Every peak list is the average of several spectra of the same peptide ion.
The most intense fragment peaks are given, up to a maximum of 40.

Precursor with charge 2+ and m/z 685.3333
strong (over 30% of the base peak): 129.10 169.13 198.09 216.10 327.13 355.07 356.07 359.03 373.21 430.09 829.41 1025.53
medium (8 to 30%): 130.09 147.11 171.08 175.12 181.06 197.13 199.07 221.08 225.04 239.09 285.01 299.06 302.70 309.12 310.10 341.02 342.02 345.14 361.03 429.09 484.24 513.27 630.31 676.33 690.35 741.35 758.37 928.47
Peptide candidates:
1) QSEPVAQQEPEK: 0.99
Mods: none; Elemental formula: C57H92N16O23; Calculated monoisotopic mass: 1368.6521 Da; Share of listed intensity explained: 60%; Bond coverage: 8 of 11; Order not shown by the fragments: Q1-S2, Q8-E9, P10-E11
Ions assigned: y1-H2O = 129.10 | y1-NH3 = 130.09 | y1 = 147.11 | int(PV-CO) = 169.13 | int(PV) = 197.13 | b2-H2O = 198.09 | b2-NH3 = 199.07 | b2 = 216.10 | b3-H2O = 327.13 | b3 = 345.14 | y3 = 373.21 | y4-H2O = 484.24 | y9++ = 513.27 | y5 = 630.31 | precursor-H2O++ = 676.33 | y6-NH3 = 741.35 | y6 = 758.37 | y7 = 829.41 | y8 = 928.47 | y9 = 1025.53

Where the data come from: In terms of species, the sample is from Escherichia coli. Fragmentation technique: HCD.